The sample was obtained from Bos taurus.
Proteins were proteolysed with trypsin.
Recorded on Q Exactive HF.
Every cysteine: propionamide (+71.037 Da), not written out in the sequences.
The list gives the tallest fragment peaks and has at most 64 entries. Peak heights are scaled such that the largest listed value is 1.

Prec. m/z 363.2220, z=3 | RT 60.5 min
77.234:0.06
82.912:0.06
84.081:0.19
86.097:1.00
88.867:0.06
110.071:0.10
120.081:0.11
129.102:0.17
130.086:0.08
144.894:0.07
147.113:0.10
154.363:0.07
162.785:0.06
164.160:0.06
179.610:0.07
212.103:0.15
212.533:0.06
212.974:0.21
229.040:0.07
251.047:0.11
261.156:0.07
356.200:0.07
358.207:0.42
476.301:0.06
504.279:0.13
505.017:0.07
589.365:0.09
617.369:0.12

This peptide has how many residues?
It contains 9 residues.

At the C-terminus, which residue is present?
Lysine [K].

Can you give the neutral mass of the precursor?
1086.644 Da, found by subtracting 1.00728 from the m/z and multiplying the difference by 3.

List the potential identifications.
KIFDLLPNK
Assignment confidence: secure

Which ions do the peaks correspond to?
L/I immonium 86.097
y3+ 358.207
K-NH3 immonium 84.081
y1-H2O+ 129.102
internal-PN 212.103
b4+ 504.279
b5+ 617.369
F immonium 120.081
y1+ 147.113
y1-NH3+ 130.086
y2+ 261.156
y3++ 179.610

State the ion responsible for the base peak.
That peak, m/z 86.097, is L/I immonium: the immonium ion of leucine or isoleucine.